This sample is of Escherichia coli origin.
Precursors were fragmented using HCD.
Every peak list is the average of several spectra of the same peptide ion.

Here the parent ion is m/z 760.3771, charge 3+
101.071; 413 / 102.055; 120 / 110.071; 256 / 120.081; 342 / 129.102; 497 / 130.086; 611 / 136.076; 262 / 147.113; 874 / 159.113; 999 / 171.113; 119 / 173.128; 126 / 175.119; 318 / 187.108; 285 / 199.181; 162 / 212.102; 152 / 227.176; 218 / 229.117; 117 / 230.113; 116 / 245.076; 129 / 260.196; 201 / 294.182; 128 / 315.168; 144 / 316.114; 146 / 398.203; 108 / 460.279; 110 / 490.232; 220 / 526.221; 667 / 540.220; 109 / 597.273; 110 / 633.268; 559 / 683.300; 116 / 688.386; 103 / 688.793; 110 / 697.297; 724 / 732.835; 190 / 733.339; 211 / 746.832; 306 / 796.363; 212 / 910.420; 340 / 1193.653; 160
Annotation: y1 +K at 147.113, y2 +I at 260.196, y4 +EA at 460.279, y6 +LD at 688.386, b2 +SV at 187.108, b3 +Q at 315.168, y1-H2O at 129.102, y1-NH3 at 130.086, b4-H2O at 398.203, a2 at 159.113, int. DEA at 316.114, imm. Q at 101.071, imm. E at 102.055
Proposed sequence: SVQTVTGQPDVDQVVLDEAIK plus a potassium ion in place of a proton (+37.956 Da), site not determined 90%
Protein match: Probable L,D-transpeptidase YbiS (ybiS, P0AAX8)